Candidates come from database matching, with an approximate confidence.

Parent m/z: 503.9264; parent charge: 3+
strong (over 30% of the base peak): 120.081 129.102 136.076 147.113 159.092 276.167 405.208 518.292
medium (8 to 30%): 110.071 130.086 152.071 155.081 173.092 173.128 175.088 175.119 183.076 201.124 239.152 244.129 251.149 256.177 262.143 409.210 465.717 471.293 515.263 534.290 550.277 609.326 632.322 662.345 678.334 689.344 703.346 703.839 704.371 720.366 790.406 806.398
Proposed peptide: VRFM(ox)QQWLETR, secure, 99%
Modifications: oxidation on M4 | Formula: C67H104N20O18S | Precursor error: +1.0 ppm | Cleavages seen: 8 of 10 | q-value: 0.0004 | From protein: Acylphosphatase-1 (Acyp1, P56376) | Position in protein: 59-69 | Protein's organism: Mus musculus | Precursor neutral mass: 1508.757 Da
Peak labels:
120.081: b2-NH3++
159.092: W immonium
175.119: y1+
239.152: b2-NH3+
256.177: b2+
276.167: y2+
405.208: y3+
518.292: y4+
550.277: b4+
678.334: b5+
704.371: y5+
806.398: b6+

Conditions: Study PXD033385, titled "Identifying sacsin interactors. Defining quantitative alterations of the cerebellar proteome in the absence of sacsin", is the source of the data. Species listed for the study: Homo sapiens and Mus musculus. Sample details: strain: C57BL/6; material: cerebellum; genotype: Sacs knockout; extract: whole tissue lysate (8 M urea); method: Orbitrap Exploris 480. The digestion used trypsin. These are HCD spectra.